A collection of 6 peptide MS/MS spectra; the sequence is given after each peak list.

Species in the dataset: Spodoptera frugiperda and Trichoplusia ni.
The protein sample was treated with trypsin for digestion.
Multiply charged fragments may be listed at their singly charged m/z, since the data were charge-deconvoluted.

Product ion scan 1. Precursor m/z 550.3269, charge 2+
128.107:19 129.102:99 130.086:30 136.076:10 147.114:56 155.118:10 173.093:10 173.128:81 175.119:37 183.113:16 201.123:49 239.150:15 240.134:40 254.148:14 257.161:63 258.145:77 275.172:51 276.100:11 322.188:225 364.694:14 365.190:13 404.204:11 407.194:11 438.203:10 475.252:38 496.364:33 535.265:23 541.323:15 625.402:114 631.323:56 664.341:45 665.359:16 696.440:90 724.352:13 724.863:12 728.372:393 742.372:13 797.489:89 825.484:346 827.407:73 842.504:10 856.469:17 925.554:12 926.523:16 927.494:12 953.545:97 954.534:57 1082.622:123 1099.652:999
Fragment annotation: 1099.652: prec+, 825.484: b7+, 625.402: b5+, 129.102: y1-H2O+, 953.545: b8+, 696.440: b6+, 797.489: a7+, 258.145: y2-NH3+, 257.161: y2-H2O+, 147.114: y1+, 275.172: y2+, 475.252: y4+, 496.364: b4+, 130.086: y1-NH3+, 926.523: y8-NH3+, 541.323: prec-H2O++, 925.554: a8+
Sequence: RLLLEAEQK
Probability: 98%
Formula: C48H86N14O15; Cleavages seen: 5 of 8

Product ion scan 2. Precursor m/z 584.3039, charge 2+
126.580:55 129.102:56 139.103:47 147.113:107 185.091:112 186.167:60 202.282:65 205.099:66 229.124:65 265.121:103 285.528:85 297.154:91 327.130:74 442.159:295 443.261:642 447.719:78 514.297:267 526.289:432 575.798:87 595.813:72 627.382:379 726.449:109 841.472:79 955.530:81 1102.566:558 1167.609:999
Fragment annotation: 443.261: y5+, 627.382: y7+, 442.159: b4+, 514.297: y6+, 185.091: a2+, 726.449: y8+, 147.113: y1+, 297.154: int. APGA, 575.798: prec-NH3++, 955.530: y10+, 841.472: y9+, 327.130: b3+, 129.102: y1-H2O+
Sequence: DPNDVIAPGAAK
Probability: 99%
Formula: C50H82N14O18; Cleavages seen: 7 of 11

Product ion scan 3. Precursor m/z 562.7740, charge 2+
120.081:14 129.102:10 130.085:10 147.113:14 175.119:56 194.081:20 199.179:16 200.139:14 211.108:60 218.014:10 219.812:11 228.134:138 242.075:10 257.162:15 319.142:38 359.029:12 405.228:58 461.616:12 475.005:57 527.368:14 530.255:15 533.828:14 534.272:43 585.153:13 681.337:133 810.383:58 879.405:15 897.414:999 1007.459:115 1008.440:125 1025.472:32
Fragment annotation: 897.414: y7+, 228.134: b2+, 681.337: y5+, 1008.440: y8-NH3+, 1007.459: y8-H2O+, 211.108: b2-NH3+, 405.228: y3+, 810.383: y6+, 175.119: y1+, 534.272: y4+, 1025.472: y8+, 879.405: y7-H2O+, 257.162: y2-NH3+, 200.139: a2+, 120.081: immonium F
Sequence: VQSEFEMVR
Probability: 99%
Formula: C48H77N13O16S; Cleavages seen: 7 of 8

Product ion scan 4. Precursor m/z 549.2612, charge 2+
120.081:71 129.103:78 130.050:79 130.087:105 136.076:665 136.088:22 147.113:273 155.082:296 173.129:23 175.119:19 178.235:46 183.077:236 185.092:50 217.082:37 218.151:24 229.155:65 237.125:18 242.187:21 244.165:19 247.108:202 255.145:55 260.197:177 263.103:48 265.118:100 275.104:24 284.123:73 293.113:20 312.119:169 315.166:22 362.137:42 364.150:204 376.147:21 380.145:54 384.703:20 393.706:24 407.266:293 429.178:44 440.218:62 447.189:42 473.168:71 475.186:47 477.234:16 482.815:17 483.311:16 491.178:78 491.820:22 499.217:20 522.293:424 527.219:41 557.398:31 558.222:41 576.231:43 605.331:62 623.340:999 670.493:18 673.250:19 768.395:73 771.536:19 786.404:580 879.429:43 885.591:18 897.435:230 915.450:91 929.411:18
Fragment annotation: 623.340: y5+, 136.076: immonium Y, 786.404: y6+, 522.293: y4+, 155.082: a2+, 407.266: y3+, 147.113: y1+, 183.077: b2+, 897.435: y7-H2O+, 364.150: int. AEY, 247.108: int. YT-H2O, 260.197: y2+, 312.119: b3+, 130.087: y1-NH3+, 265.118: int. YT, 915.450: y7+, 129.103: y1-H2O+, 284.123: a3+, 768.395: y6-H2O+, 120.081: immonium F, 605.331: y5-H2O+, 380.145: int. YTD, 263.103: int. DF, 475.186: b4+, 576.231: b5+, 362.137: int. YTD-H2O, 447.189: a4+, 558.222: b5-H2O+, 217.082: int. TD, 393.706: y6++, 275.104: int. EY-H2O, 242.187: y2-H2O+, 384.703: y6-H2O++, 293.113: int. EY, 673.250: b6-H2O+, 237.125: int. YT-CO, 477.234: int. TDFL
Sequence: [Gln->pyro-Glu]-QAEYTDFLK
Probability: 99%
Formula: C51H72N10O17; Cleavages seen: 7 of 8

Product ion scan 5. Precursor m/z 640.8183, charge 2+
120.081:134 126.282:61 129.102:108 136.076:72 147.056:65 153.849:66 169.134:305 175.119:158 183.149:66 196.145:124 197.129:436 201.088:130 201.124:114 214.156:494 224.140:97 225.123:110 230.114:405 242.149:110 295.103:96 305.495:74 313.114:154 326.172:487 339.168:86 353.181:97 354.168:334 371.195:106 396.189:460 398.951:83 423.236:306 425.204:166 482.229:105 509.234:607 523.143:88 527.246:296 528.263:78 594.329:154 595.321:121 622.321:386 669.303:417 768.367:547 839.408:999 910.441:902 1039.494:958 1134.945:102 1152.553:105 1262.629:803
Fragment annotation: 839.408: y7+, 1039.494: y9+, 910.441: y8+, 768.367: y6+, 214.156: a2+, 669.303: y5+, 354.168: b3-NH3+, 423.236: y3+, 425.204: b4-NH3+, 175.119: y1+, 594.329: b6-H2O+, 120.081: immonium F, 201.088: int. EA, 225.123: b2-NH3+, 242.149: b2+, 371.195: b3+, 1152.553: y10+, 353.181: b3-H2O+, 224.140: b2-H2O+
Sequence: QLEAAVMDFTR
Probability: 99%
Formula: C55H89N15O18S; Cleavages seen: 8 of 10

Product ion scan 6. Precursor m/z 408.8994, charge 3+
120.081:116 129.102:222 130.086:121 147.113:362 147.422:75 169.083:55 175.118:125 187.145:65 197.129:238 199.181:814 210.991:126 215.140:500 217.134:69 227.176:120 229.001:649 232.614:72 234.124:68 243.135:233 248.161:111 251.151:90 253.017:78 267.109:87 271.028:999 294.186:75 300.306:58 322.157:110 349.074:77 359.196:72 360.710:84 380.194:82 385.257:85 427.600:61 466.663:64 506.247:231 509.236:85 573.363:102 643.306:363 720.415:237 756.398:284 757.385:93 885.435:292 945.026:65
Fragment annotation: 199.181: a2+, 643.306: y5+, 147.113: y1+, 885.435: y7+, 756.398: y6+, 506.247: y4+, 129.102: y1-H2O+, 130.086: y1-NH3+, 227.176: b2+, 248.161: y2+, 322.157: y5++, 509.236: int. ELHE, 380.194: int. ELH, 359.196: y3-H2O+
Sequence: LILELHEETK
Probability: 99%
Formula: C55H93N13O18; Cleavages seen: 7 of 9